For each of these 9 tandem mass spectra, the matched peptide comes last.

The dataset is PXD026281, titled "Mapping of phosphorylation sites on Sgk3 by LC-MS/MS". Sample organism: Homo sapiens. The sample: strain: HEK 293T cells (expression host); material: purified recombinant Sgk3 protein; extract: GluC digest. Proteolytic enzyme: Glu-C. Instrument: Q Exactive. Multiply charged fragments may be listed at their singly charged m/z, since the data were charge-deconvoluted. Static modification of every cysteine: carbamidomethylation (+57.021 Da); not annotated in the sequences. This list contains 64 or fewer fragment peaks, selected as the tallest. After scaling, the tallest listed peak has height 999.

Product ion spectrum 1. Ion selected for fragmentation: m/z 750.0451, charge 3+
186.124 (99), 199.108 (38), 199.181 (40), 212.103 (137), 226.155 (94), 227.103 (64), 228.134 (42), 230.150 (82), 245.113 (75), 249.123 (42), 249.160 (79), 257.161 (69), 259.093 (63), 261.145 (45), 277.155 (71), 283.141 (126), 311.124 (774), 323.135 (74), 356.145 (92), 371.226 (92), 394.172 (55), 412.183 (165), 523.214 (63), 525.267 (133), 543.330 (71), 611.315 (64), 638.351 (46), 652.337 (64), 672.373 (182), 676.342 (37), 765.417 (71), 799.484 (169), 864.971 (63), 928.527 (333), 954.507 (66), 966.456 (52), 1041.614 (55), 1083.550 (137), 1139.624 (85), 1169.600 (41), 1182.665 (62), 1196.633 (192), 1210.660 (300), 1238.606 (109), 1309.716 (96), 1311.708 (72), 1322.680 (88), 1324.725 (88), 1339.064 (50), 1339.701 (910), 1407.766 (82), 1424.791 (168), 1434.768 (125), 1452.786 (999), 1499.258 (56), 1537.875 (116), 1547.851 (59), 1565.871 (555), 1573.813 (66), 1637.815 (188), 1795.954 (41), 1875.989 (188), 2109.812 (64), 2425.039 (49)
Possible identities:
- TKAFYPEEISSMVLTKM[Oxidation]KE - strong, 90%
Elemental formula: C100H162N22O32S2
Theoretical neutral mass: 2247.1167 Da
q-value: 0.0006
Protein: Heat shock 70 kDa protein 1A (HSPA1A, P0DMV8)
Organism: Homo sapiens
Residues whose order the peaks leave open: T1-K2, A3-Y5, P6-E8, S10-V13, T15-K16, M17-E19
Peak annotations:
- 212.10: y3^2 +M[Oxidation]KE
- 652.34: y5 +TK
- 765.42: y6 +L
- 1169.60: y10
- 1637.82: y14
- 230.15: b2 +TK
- 611.32: b5 +AFY
- 966.46: b8 +PEE
- 1573.81: y14-CH4SO

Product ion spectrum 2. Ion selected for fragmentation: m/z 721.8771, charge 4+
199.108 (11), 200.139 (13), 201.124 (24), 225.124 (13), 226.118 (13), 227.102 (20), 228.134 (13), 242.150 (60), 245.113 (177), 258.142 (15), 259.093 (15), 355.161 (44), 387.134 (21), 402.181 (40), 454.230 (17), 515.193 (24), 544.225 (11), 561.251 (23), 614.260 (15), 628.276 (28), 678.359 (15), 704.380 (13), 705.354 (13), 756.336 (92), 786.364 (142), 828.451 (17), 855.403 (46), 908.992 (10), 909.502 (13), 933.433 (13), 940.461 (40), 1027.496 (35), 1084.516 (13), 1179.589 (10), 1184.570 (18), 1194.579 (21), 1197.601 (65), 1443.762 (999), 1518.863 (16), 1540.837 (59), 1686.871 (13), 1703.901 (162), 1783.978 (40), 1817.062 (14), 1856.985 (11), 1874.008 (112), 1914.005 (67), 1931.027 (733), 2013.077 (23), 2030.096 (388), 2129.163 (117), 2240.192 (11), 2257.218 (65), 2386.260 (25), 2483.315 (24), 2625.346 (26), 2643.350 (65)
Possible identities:
- IQCPEQVVGGIYGVLNRKRGHVFEE - strong, 90%
Elemental formula: C127H202N38O37S
Theoretical neutral mass: 2883.4814 Da
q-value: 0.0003
Protein: Elongation factor 2 (EEF2, P13639)
Organism: Homo sapiens
Residues whose order the peaks leave open: I1-Q2, G13-E25
Peak annotations:
- 1540.84: y13
- 1703.90: y14 +Y
- 908.99: y15^2 +I
- 1874.01: y16 +G
- 1931.03: y17 +G
- 2030.10: y18 +V
- 2129.16: y19 +V
- 2257.22: y20 +Q
- 2386.26: y21 +E
- 2483.32: y22 +P
- 828.45: y22^3
- 2643.35: y23 +C
- 242.15: b2 +IQ
- 402.18: b3 +C
- 628.28: b5 +PE
- 756.34: b6 +Q
- 855.40: b7 +V
- 259.09: y2-H2O
- 1686.87: y14-NH3
- 1856.99: y16-NH3
- 1914.01: y17-NH3
- 2013.08: y18-NH3
- 2240.19: y20-NH3
- 2625.35: y23-H2O
- 225.12: b2-NH3
- 199.11: internal-PE-CO
- 200.14: internal-QV-CO
- 227.10: internal-PE
- 228.13: internal-QV
- 355.16: internal-PEQ
- 387.13: internal-CPE
- 454.23: internal-PEQV
- 515.19: internal-QCPE
- 909.50: y15^2 M+1

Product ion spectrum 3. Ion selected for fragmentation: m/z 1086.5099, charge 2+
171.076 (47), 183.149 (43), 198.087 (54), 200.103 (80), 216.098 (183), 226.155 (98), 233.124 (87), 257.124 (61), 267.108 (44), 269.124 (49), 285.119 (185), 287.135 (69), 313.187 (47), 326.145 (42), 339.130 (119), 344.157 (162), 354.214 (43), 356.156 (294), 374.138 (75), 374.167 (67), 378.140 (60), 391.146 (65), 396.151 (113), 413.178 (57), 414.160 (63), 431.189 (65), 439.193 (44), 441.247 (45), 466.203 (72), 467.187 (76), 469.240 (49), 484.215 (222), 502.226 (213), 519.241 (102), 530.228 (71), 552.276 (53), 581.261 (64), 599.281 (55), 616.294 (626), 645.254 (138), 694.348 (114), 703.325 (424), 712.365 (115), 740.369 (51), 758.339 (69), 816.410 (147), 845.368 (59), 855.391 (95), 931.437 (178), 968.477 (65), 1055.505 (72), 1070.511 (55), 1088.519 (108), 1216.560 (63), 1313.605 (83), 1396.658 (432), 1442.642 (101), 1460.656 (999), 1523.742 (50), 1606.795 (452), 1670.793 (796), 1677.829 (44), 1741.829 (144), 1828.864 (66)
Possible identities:
- SGAQSAPLPM[Oxidation]EGVDISPKQDE - very strong, 99%
Elemental formula: C90H146N24O36S
Theoretical neutral mass: 2171.0052 Da
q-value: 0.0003
Protein: Peptidyl-prolyl cis-trans isomerase FKBP4 (FKBP4, Q02790)
Organism: Homo sapiens
Residues whose order the peaks leave open: S1-A3, P9-M10, E11-V13, Q19-E21
Peak annotations:
- 391.15: y3 +QDE
- 519.24: y4 +K
- 616.29: y5 +P
- 703.33: y6 +S
- 816.41: y7 +I
- 931.44: y8 +D
- 1216.56: y11 +EGV
- 1460.66: y13 +PM[Oxidation]
- 1670.79: y15 +PL
- 1741.83: y16 +A
- 1828.86: y17 +S
- 216.10: b3 +SGA
- 344.16: b4 +Q
- 431.19: b5 +S
- 502.23: b6 +A
- 599.28: b7 +P
- 712.37: b8 +L
- 1396.66: y13-CH4SO
- 1442.64: y13-H2O
- 1606.80: y15-CH4SO
- 1677.83: y16-CH4SO
- 198.09: b3-H2O
- 326.15: b4-H2O
- 413.18: b5-H2O
- 414.16: b5-NH3
- 484.22: b6-H2O
- 694.35: b8-H2O
- 200.10: internal-AQ
- 226.16: internal-PK
- 257.12: internal-GAQ
- 269.12: internal-AQS-H2O
- 287.14: internal-AQS
- 313.19: internal-SPK
- 354.21: internal-PKQ
- 374.14: internal-PM[Oxidation]E
- 441.25: internal-SPKQ
- 469.24: internal-PKQD
- 530.23: internal-PM[Oxidation]EGV
- 645.25: internal-PM[Oxidation]EGVD

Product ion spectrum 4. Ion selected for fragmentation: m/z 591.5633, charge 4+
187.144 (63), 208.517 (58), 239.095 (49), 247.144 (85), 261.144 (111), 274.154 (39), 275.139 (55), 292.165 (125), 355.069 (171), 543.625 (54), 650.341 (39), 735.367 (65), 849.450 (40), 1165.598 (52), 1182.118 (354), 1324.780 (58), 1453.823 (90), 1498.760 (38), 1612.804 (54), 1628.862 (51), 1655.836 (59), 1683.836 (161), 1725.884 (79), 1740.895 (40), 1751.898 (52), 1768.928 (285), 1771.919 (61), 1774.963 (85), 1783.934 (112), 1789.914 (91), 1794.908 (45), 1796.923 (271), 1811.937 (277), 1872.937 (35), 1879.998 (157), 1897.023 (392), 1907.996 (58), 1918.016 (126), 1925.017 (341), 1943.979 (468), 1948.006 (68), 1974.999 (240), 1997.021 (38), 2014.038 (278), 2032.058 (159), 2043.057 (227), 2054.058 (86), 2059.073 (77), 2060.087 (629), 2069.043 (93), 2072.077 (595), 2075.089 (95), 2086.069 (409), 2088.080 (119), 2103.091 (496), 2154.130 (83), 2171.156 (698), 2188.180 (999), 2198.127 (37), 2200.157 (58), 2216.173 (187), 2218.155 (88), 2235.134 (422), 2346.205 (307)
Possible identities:
- KYKAEDEVQRERVSAKNALE - very strong, 99%
Elemental formula: C100H167N31O35
Theoretical neutral mass: 2362.2241 Da
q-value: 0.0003
Protein: Heat shock 70 kDa protein 1A (HSPA1A, P0DMV8)
Organism: Homo sapiens
Residues whose order the peaks leave open: E5-D6, E7-A15
Peak annotations:
- 261.14: y2 +LE
- 1628.86: y14
- 543.63: y14^3
- 1872.94: y16 +ED
- 1943.98: y17 +A
- 2072.08: y18 +K
- 2235.13: y19 +Y
- 292.17: b2 +KY
- 735.37: b6
- 1789.91: b15
- 1918.02: b16 +K
- 2032.06: b17 +N
- 2103.09: b18 +A
- 2216.17: b19 +L
- 1725.88: y15-H2O
- 2054.06: y18-H2O
- 274.15: b2-H2O
- 275.14: b2-NH3
- 1771.92: b15-H2O
- 2014.04: b17-H2O
- 2086.07: b18-NH3
- 2075.09: a18
- 2188.18: a19
- 1182.12: p^2

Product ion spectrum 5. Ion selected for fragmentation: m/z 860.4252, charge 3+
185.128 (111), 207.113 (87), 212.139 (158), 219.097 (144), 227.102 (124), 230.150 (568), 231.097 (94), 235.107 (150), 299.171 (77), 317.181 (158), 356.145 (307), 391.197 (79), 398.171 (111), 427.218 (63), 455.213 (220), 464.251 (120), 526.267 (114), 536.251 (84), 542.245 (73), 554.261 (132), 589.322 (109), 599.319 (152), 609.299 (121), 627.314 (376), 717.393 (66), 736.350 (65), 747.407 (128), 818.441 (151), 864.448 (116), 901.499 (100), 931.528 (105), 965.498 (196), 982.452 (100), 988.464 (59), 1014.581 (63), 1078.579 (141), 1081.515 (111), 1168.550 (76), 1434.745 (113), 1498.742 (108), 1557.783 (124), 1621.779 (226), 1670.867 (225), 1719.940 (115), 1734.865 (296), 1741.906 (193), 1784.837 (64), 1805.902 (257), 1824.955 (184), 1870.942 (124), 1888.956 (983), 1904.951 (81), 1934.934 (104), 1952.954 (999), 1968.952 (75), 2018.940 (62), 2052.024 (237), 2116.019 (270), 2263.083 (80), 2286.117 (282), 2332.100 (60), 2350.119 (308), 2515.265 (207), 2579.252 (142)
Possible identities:
- TKSFYPEEVSSM[Oxidation]VLTKM[Oxidation]KEIAE - very strong, 99%
Elemental formula: C113H183N25O39S2
Theoretical neutral mass: 2578.2546 Da
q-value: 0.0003
Protein: Heat shock cognate 71 kDa protein (HSPA8, P11142)
Organism: Homo sapiens
Residues whose order the peaks leave open: T1-K2, P6-E8, S11-V13, K18-I20, A21-E22
Peak annotations:
- 219.10: y2 +AE
- 589.32: y5 +KEI
- 736.35: y6 +M[Oxidation]
- 864.45: y7 +K
- 965.50: y8 +T
- 1078.58: y9 +L
- 1498.74: y13
- 1952.95: y17
- 2116.02: y18 +Y
- 2263.08: y19 +F
- 2350.12: y20 +S
- 230.15: b2 +TK
- 317.18: b3 +S
- 464.25: b4 +F
- 627.31: b5 +Y
- 982.45: b8 +PEE
- 1081.52: b9 +V
- 1168.55: b10 +S
- 901.50: y8-CH4SO
- 1014.58: y9-CH4SO
- 1434.75: y13-CH4SO
- 1888.96: y17-CH4SO
- 1934.93: y17-H2O
- 2052.02: y18-CH4SO
- 2286.12: y20-CH4SO
- 2332.10: y20-H2O
- 212.14: b2-H2O
- 299.17: b3-H2O
- 609.30: b5-H2O
- 599.32: a5
- 2579.25: p
- 185.13: internal-IA
- 207.11: internal-SF-CO
- 227.10: internal-PE
- 235.11: internal-SF
- 356.15: internal-PEE
- 398.17: internal-SFY
- 455.21: internal-PEEV
- 526.27: internal-KSFY
- 542.25: internal-PEEVS

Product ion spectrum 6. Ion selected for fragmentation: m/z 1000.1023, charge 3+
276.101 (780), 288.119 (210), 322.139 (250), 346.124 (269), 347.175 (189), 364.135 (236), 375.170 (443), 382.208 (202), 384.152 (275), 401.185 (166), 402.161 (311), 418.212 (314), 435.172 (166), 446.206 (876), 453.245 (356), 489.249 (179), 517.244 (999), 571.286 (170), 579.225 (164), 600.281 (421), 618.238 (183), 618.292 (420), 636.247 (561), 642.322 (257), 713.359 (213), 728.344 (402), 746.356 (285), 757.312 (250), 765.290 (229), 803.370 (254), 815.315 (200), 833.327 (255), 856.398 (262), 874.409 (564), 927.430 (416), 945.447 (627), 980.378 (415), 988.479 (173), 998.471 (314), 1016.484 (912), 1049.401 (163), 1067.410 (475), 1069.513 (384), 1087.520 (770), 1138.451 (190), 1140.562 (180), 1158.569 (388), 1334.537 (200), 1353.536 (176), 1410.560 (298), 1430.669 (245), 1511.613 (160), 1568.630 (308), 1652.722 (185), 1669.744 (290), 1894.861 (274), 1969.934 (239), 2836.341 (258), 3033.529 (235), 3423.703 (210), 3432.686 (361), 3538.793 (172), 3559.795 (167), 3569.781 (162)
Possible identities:
- GAM[Oxidation]VAATQGAAAAAGSGAGTGGGTASGGTEGGSAESE - very strong, 99%
Elemental formula: C115H188N38O54S
Theoretical neutral mass: 2997.2854 Da
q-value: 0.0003
Protein: Heterogeneous nuclear ribonucleoprotein D0 (HNRNPD, Q14103)
Organism: Homo sapiens
Residues whose order the peaks leave open: G1-M3, A14-A18, G22-T24, G27-T29, G32-S33, E35-E37
Peak annotations:
- 364.14: y3 +ESE
- 435.17: y4 +A
- 579.23: y6 +GS
- 636.25: y7 +G
- 765.29: y8 +E
- 980.38: y11 +GGT
- 1067.41: y12 +S
- 1138.45: y13 +A
- 1353.54: y16 +GGT
- 1410.56: y17 +G
- 1511.61: y18 +T
- 1568.63: y19 +G
- 276.10: b3 +GAM[Oxidation]
- 375.17: b4 +V
- 446.21: b5 +A
- 517.24: b6 +A
- 618.29: b7 +T
- 746.36: b8 +Q
- 803.37: b9 +G
- 874.41: b10 +A
- 945.45: b11 +A
- 1016.48: b12 +A
- 1087.52: b13 +A
- 1430.67: b18
- 346.12: y3-H2O
- 618.24: y7-H2O
- 1049.40: y12-H2O
- 382.21: b5-CH4SO
- 453.25: b6-CH4SO
- 600.28: b7-H2O
- 728.34: b8-H2O
- 856.40: b10-H2O
- 927.43: b11-H2O
- 998.47: b12-H2O
- 1069.51: b13-H2O
- 347.18: a4
- 418.21: a5
- 489.25: a6
- 288.12: internal-GTE

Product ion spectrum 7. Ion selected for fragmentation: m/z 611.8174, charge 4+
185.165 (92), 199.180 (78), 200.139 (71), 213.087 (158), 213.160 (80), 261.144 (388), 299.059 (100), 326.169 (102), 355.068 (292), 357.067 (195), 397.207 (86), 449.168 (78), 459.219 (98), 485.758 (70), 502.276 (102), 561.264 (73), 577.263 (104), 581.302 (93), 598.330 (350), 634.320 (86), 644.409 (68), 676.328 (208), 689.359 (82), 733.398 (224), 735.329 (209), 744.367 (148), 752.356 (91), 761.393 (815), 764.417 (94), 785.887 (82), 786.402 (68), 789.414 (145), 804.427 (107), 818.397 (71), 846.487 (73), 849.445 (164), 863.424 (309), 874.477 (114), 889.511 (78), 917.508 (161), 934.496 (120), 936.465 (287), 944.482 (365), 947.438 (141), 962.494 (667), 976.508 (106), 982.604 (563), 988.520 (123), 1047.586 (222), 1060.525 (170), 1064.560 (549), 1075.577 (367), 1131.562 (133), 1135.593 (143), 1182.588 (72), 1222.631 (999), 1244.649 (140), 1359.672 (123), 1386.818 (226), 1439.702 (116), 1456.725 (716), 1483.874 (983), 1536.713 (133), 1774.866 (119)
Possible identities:
- QERLAYINPDLALEEKNKGNE - very strong, 99%
Elemental formula: C105H170N30O37
Theoretical neutral mass: 2443.2343 Da
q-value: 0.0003
Protein: Stress-induced-phosphoprotein 1 (STIP1, P31948)
Organism: Homo sapiens
Residues whose order the peaks leave open: Q1-A5, N17-E21
Peak annotations:
- 561.26: y5
- 689.36: y6 +K
- 818.40: y7 +E
- 947.44: y8 +E
- 1060.53: y9 +L
- 1131.56: y10 +A
- 1244.65: y11 +L
- 1359.67: y12 +D
- 1456.73: y13 +P
- 785.89: y14^2 +N
- 598.33: b5
- 761.39: b6 +Y
- 874.48: b7 +I
- 988.52: b8 +N
- 1439.70: y13-NH3
- 581.30: b5-NH3
- 744.37: b6-NH3
- 485.76: b8-H2O^2
- 1182.59: b10-H2O
- 733.40: a6
- 846.49: a7
- 326.17: internal-PDL
- 397.21: internal-PDLA

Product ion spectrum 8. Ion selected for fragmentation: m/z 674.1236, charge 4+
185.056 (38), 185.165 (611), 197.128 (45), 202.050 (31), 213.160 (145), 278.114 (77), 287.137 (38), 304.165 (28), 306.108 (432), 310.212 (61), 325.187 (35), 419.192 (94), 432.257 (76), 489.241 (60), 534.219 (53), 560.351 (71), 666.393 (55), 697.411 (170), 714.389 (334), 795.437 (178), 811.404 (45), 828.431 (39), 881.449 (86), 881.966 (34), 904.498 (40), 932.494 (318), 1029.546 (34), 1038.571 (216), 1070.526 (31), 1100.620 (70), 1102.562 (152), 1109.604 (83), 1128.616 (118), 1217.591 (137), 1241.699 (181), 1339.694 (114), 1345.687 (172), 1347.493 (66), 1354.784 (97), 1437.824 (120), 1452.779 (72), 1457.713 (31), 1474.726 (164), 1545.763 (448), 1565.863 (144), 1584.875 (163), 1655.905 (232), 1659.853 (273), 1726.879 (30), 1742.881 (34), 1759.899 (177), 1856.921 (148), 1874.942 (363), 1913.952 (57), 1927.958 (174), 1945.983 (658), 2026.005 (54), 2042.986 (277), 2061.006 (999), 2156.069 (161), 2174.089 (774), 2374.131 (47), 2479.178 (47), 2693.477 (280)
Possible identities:
- LRVAPEEHPVLLTEAPLNPKANRE - very strong, 99%
Elemental formula: C119H197N35O36
Theoretical neutral mass: 2692.4660 Da
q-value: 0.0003
Residues whose order the peaks leave open: L1-E6, T13-E14, P16-L17, P19-K20, A21-N22, R23-E24
Peak annotations:
- 304.17: y2 +RE
- 489.24: y4 +AN
- 714.39: y6 +PK
- 828.43: y7 +N
- 1038.57: y9 +PL
- 1109.60: y10 +A
- 1339.69: y12 +TE
- 1452.78: y13 +L
- 1565.86: y14 +L
- 666.39: b6
- 795.44: b7 +E
- 932.49: b8 +H
- 1029.55: b9 +P
- 1128.62: b10 +V
- 1241.70: b11 +L
- 1354.78: b12 +L
- 1584.88: b14 +TE
- 1655.91: b15 +A
- 287.14: y2-NH3
- 811.40: y7-NH3
- 325.19: b6-NH3^2
- 1437.82: b13-H2O
- 904.50: a8
- 1100.62: a10
- 2693.48: p
- 310.21: internal-PVL

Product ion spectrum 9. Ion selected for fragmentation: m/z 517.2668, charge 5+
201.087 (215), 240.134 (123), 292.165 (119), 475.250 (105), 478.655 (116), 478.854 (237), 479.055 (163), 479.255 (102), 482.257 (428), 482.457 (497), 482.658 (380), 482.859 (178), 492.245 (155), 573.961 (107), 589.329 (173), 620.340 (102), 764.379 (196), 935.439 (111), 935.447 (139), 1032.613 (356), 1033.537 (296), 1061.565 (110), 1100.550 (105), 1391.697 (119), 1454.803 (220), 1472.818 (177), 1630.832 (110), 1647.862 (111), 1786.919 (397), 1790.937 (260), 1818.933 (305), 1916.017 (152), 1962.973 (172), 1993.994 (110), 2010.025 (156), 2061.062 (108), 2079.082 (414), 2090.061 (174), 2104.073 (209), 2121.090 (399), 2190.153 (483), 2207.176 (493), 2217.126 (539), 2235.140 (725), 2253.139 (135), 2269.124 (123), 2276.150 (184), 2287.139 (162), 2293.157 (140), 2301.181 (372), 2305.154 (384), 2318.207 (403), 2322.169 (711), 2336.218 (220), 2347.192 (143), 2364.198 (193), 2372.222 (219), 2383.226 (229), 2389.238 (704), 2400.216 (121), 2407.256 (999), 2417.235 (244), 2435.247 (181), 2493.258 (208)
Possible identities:
- AEKYKAEDEKQRDKVSSKNSLE - strong, 90%
Elemental formula: C108H180N32O41
Theoretical neutral mass: 2581.2984 Da
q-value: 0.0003
Protein: Heat shock cognate 71 kDa protein (HSPA8, P11142)
Organism: Homo sapiens
Residues whose order the peaks leave open: A1-E2, K3-Y4, A6-D8, E9-K14, S16-K18
Peak annotations:
- 764.38: y7
- 1647.86: y14
- 1962.97: y17 +AED
- 201.09: b2 +AE
- 492.25: b4 +KY
- 620.34: b5 +K
- 935.45: b8 +AED
- 573.96: b14^3
- 1818.93: b15 +V
- 2121.09: b18 +SSK
- 2235.14: b19 +N
- 2322.17: b20 +S
- 2435.25: b21 +L
- 1630.83: y14-NH3
- 2364.20: y20-H2O
- 2493.26: y21-H2O
- 2104.07: b18-NH3
- 2217.13: b19-H2O
- 2305.15: b20-NH3
- 2417.24: b21-H2O
- 1790.94: a15
- 2407.26: a21